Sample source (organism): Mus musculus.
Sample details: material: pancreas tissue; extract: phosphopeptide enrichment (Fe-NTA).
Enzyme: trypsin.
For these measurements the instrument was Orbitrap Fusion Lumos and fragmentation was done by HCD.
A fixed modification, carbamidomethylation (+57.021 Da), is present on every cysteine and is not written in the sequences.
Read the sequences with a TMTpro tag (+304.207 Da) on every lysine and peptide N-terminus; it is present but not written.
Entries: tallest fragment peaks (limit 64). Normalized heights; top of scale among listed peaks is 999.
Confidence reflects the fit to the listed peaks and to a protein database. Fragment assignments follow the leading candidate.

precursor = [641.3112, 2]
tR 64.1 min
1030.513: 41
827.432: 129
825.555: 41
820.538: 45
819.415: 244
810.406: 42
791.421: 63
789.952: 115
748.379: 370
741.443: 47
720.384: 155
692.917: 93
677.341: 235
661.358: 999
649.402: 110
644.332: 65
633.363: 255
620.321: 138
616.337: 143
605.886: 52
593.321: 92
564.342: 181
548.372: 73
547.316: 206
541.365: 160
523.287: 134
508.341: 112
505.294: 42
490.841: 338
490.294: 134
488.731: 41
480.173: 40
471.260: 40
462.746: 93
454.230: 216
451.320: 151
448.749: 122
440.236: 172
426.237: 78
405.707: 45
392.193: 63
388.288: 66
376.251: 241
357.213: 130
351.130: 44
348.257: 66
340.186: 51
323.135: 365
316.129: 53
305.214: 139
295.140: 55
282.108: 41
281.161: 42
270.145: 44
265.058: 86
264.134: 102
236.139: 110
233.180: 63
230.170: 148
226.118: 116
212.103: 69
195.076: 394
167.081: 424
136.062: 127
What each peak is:
- whole tag, 305.214
- y3-NH3, 340.186
- a1, 348.257
- y3, 357.213
- b1, 376.251
- y4-H3PO4, 426.237
- b2, 490.294
- y5-H3PO4, 523.287
- b3, 547.316
- a4, 633.363
- b4-NH3, 644.332
- b4, 661.358
- b6-H3PO4, 827.432
Leading candidate: ANGNPS[+79.9663]PQL
Confidence: 99%
Modified residues: phosphorylation on S6 | Chemical formula: C45[13C]7H86N13[15N]2O20P | Mass error: -0.6 ppm | Share of listed intensity explained: 30% | Backbone bonds with an ion: 5 of 8 | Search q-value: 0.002 | Observed mass: 1280.608 Da | Residues whose order the peaks leave open: P5-S6, P7-L9